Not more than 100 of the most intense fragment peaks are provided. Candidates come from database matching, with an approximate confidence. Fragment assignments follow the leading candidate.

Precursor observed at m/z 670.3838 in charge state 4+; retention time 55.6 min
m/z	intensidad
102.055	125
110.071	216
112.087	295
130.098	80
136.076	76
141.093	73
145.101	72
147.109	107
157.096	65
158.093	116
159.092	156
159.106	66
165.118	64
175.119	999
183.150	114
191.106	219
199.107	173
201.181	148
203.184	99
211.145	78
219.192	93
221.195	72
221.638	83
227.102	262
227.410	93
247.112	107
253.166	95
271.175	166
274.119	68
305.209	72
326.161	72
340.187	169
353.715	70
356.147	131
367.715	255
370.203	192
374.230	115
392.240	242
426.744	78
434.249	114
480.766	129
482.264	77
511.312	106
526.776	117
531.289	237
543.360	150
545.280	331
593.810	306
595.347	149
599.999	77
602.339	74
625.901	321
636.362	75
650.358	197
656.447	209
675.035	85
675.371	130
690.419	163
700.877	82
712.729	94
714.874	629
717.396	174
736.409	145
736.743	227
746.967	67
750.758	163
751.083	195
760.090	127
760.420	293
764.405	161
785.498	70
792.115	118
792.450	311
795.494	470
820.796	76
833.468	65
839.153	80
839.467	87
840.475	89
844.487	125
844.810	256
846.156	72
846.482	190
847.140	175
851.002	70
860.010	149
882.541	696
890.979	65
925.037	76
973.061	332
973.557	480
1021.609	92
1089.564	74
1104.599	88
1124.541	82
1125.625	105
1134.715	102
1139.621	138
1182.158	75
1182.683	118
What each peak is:
102.055,Imm-E
112.087,Imm-R-NH3
158.093,y(1)-NH3
159.092,Imm-W
175.119,y(1)
183.150,internal PI-CO
199.107,internal PE-CO
211.145,internal PI
227.102,internal PE
271.175,y(2)-NH3
340.187,internal EPI
356.147,internal PEE
367.715,b(3)^2
392.240,b(1)
480.766,b(5)^2
482.264,internal PEIAA
511.312,y(9)-NH3^2
543.360,y(5)
545.280,b(6)^2
593.810,b(7)^2
595.347,internal PEIAAL
625.901,y(11)^2
650.358,b(8)^2
656.447,y(6)
675.035,b(14)^3
675.371,b(14)^3 isotope
690.419,y(12)^2
712.729,b(15)^3
714.874,b(9)^2
717.396,b(3)-NH3
736.409,b(16)^3
736.743,b(16)^3 isotope
746.967,y(13)^2
760.090,b(17)^3
760.420,b(17)^3 isotope
764.405,b(10)^2
785.498,y(7)
795.494,y(14)^2
851.002,y(15)-H2O^2
860.010,y(15)^2
882.541,y(8)
973.061,y(17)^2
973.557,y(17)^2 isotope
1021.609,y(9)-NH3
1089.564,b(6)
1134.715,y(10)-NH3
1139.621,b(17)^2
Top candidate: [+304.2054]-SWRPEEPIEVIRPEIAALIR (prob. 0.99)
Modifications: an iTRAQ 8-plex tag on the N-terminus
Formula: C115[13C]7H200N33[15N]O33
Precursor mass error: -6.0 ppm
Intensity explained: 63%
Protein match: Glutathione peroxidase (GPX8, A0A452FPY4)
Protein positions: 180-199
Neutral mass: 2677.506 Da
Residues whose order the peaks leave open: W2-R3, P4-E5, I11-R12

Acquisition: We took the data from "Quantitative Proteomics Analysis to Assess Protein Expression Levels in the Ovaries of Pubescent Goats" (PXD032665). The sample comes from Capra hircus. Conditions of this sample: strain: Anhui white goat; material: ovary; itraq mix: prepubertal and pubertal ovaries. The enzyme used for digestion was trypsin. Spectrometer: Q Exactive HF.